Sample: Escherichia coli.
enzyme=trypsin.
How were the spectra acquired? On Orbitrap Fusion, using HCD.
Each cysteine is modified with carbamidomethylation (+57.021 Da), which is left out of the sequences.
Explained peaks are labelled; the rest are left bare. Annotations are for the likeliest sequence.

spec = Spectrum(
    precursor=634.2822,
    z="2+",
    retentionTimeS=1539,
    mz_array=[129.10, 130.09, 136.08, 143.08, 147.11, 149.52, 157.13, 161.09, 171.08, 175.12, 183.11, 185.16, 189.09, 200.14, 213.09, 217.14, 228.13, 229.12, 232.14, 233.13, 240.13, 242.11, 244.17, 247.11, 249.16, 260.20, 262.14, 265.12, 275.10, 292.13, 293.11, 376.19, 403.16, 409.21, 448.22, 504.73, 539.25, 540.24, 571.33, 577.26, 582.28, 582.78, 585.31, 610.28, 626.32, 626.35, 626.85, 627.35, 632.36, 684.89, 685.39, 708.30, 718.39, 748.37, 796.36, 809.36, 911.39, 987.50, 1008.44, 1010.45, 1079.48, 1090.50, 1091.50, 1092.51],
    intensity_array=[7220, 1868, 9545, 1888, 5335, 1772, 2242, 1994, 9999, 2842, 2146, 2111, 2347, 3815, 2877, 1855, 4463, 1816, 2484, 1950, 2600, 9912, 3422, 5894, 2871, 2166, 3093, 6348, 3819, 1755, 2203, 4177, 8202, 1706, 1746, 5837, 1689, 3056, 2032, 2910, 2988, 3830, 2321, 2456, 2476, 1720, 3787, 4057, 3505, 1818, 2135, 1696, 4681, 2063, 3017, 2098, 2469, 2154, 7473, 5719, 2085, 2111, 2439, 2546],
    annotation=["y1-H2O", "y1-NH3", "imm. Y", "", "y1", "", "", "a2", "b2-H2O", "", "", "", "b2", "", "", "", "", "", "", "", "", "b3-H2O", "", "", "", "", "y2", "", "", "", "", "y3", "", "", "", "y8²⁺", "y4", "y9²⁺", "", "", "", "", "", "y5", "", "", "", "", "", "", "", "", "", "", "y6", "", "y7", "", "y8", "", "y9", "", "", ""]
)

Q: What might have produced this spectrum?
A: STAPDWAYNDK [near certain, 99%]